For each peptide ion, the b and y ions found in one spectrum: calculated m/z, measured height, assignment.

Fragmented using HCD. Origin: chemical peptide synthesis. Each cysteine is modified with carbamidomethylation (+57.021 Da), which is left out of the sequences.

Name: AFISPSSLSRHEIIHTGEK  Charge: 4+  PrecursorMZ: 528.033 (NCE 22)
- 147.113 3 y1
- 219.113 28 b2
- 332.197 5 b3
- 419.229 2 b4
- 434.225 1 y4
- 463.751 1 y8++
- 531.950 2 y14+++
- 564.301 60 y15+++
- 571.283 2 y5
- 593.311 77 y16+++
- 631.006 100 y17+++
- 653.847 4 y11++
- 680.029 4 y18+++
- 684.367 4 y6
- 690.346 5 b7
- 753.905 3 y13++
- 797.421 4 y14++
- 845.947 12 y15++
- 889.463 2 y16++
- 890.462 1 b9

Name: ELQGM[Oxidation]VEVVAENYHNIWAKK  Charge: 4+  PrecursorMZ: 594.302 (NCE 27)
- 147.113 8 y1
- 243.134 5 b2
- 275.208 4 y2
- 346.245 5 y3
- 371.193 4 b3
- 428.214 3 b4
- 458.570 3 y11+++
- 491.593 11 y12+++
- 524.616 4 y13+++
- 532.324 5 y4
- 587.312 13 y9++
- 651.833 27 y10++
- 668.672 3 y17+++
- 674.318 17 b6
- 687.352 100 y11++
- 711.358 4 y18+++
- 736.886 87 y12++
- 759.451 3 y6
- 786.420 64 y13++
- 803.360 19 b7
- 850.941 20 y14++
- 896.510 4 y7
- 900.476 15 y15++
- 902.429 11 b8

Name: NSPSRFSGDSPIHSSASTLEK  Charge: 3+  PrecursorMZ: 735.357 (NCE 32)
- 147.113 100 y1
- 202.082 24 b2
- 276.155 27 y2
- 389.239 19 y3
- 480.243 90 y9++
- 566.755 21 b11++
- 585.312 37 y11++
- 628.828 38 y12++
- 691.826 36 b13++
- 814.377 20 b16++
- 822.420 76 y8
- 908.416 24 b18++
- 948.417 70 b9
- 959.479 63 y9
- 1029.480 31 b20++
- 1035.449 67 b10
- 1245.586 64 b12

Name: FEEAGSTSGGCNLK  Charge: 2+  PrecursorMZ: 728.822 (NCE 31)
- 147.113 12 y1
- 260.197 4 y2
- 277.118 100 b2
- 374.240 9 y3
- 406.161 47 b3
- 462.216 2 y9++
- 477.198 11 b4
- 534.270 5 y4
- 590.767 2 y12++
- 591.292 11 y5
- 648.313 39 y6
- 735.345 51 y7
- 836.393 38 y8
- 923.425 31 y9
- 980.447 81 y10
- 1051.484 49 y11
- 1180.526 42 y12
- 1309.569 4 y13

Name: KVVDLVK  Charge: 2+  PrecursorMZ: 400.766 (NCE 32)
- 147.113 98 y1
- 228.171 13 b2
- 246.181 44 y2
- 327.239 8 b3
- 359.265 42 y3
- 442.266 21 b4
- 474.292 32 y4
- 555.350 28 b5
- 573.361 100 y5
- 654.419 9 b6
- 672.429 96 y6